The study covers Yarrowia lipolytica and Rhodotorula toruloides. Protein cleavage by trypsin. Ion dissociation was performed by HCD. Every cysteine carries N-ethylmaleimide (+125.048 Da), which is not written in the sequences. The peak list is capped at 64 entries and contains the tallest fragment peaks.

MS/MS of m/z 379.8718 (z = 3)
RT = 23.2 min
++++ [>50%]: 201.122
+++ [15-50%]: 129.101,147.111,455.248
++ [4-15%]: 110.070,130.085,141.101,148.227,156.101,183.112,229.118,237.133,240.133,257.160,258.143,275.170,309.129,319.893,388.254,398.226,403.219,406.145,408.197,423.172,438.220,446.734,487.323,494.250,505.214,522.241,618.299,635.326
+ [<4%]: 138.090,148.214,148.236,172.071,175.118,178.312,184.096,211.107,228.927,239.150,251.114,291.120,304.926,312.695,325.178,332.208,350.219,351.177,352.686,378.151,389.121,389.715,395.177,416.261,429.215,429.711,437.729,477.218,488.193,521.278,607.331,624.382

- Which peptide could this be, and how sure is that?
  DLNGNHVIQK, probability 99%

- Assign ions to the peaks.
  110.070: immonium H, 129.101: y1-H2O, 130.085: y1-NH3, 138.090: y2++, 147.111: y1, 172.071: internal-NG, 201.122: a2, 211.107: b2-H2O, 229.118: b2, 237.133: internal-HV, 257.160: y2-H2O, 258.143: y2-NH3, 275.170: y2, 309.129: internal-GNH, 312.695: y5++, 350.219: internal-HVI, 351.177: internal-NHV, 388.254: y3, 389.715: y7-NH3++, 398.226: y7++, 408.197: internal-GNHV, 423.172: internal-NGNH, 446.734: y8-NH3++, 455.248: y8++, 487.323: y4, 624.382: y5